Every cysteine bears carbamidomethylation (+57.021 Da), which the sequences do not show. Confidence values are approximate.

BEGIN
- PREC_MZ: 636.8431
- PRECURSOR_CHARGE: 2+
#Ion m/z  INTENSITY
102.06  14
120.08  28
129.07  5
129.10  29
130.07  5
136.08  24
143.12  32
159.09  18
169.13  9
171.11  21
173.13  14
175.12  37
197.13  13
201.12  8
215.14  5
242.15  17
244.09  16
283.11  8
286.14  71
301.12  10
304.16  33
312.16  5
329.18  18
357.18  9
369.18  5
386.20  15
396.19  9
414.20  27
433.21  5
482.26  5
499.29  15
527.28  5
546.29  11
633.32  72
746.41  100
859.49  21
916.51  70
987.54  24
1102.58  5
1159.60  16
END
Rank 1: LGDAGILSLEER (prob. 0.99)
Modifications: none | Precursor mass error: -0.4 ppm | Explained intensity: 82% | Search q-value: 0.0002 | Taxon: Verticillium dahliae | Observed mass: 1271.672 Da
Identified fragments: y6 746.41; y5 633.32; b3 286.14; y8 916.51; y1 175.12; y2 304.16; a2 143.12; b5 414.20; y9 987.54; b2 171.11; y7 859.49; a4 329.18; AGI internal 242.15; y11 1159.60; GDA internal 244.09; a5 386.20; a6 499.29; immonium E 102.06; LS-CO internal 173.13; y4 546.29; GDAG internal 301.12; b5-H2O 396.19; b4 357.18; LS internal 201.12; y3 433.21; b6 527.28; AG internal 129.07; y10 1102.58

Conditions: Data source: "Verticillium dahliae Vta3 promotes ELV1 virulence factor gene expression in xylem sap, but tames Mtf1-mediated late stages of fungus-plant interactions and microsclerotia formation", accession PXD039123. Organism(s): Verticillium dahliae JR2. Recorded for this sample: strain: JR2; material: mycelium; medium: potato dextrose medium; time: 5 days growth; extract: GFP-Trap pull-down eluate. The sample was digested using trypsin. Which instrument? Q Exactive HF. Multiply charged fragments may be listed at their singly charged m/z, since the data were charge-deconvoluted.